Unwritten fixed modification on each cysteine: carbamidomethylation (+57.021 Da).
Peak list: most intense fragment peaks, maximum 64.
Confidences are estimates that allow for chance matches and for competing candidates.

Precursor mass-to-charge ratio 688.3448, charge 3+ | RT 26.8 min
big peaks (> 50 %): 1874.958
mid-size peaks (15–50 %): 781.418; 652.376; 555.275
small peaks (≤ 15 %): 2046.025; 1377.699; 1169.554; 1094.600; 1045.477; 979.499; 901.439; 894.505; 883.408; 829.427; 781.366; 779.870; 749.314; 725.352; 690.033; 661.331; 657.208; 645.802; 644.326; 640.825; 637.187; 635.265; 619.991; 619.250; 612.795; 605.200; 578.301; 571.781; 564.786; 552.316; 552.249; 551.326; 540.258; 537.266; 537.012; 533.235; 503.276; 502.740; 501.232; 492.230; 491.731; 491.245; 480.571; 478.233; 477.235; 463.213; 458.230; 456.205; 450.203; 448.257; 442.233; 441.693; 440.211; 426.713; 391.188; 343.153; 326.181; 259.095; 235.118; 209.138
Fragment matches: 551.326 y5, 652.376 y6, 781.418 y7, 894.505 y8, 1094.600 y10, 1874.958 y17, 1169.554 b11, 503.276 y9-H2O^2+, 979.499 y18-H2O^2+, 725.352 b7-H2O, 235.118 internal PH, 555.275 internal PDDKV
Putative peptide: STPDDKVPEAEIETPHVAK
Probability: 90%
Could also be: none in contention
Modified residues: none | Chemical formula: C89H143N23O33 | Calculated mass: 2062.0219 Da | Mass error: -4.5 ppm | Precursor neutral mass: 2062.013 Da

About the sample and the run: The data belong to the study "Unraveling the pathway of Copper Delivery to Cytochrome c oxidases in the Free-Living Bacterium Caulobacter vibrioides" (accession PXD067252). The origin of the sample is Caulobacter vibrioides NA1000. Proteolytic enzyme: trypsin. Source instrument: timsTOF Pro.